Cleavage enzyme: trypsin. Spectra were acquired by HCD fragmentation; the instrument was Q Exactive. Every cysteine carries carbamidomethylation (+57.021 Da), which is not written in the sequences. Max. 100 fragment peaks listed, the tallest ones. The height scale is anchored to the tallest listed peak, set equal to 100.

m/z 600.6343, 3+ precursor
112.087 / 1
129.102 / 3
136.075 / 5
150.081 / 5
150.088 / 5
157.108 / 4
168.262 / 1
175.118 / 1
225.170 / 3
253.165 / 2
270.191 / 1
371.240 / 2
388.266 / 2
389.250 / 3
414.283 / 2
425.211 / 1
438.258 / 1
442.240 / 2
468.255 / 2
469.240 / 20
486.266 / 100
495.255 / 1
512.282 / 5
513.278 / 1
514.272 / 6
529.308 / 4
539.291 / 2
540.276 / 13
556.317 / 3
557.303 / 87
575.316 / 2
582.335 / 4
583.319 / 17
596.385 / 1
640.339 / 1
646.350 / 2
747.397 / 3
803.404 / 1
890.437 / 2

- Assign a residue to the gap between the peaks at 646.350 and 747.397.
  The gap equals 101.047 and corresponds to threonine (T), which has a residue mass of 101.048.

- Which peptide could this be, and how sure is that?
  KTGQAPGYSYTAAN[+0.9840]KNK
Chance of being right: 0.90

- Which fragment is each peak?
  y(3) +KNK: 389.250
y(5) +AN[+0.9840]: 575.316
y(6) +A: 646.350
y(7) +T: 747.397
b(5): 486.266
b(6) +P: 583.319
b(7) +G: 640.339
b(8) +Y: 803.404
b(9) +S: 890.437
y(1)-18: 129.102
y(3)-18: 371.240
b(5)-18: 468.255
b(5)-17: 469.240
Imm-Y: 136.075

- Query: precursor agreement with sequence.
  Expected m/z 600.6356; deviation -2.2 ppm.

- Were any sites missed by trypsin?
  2, on the C-terminal side of K1 and K15.

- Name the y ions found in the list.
  y3, y5, y6 and y7.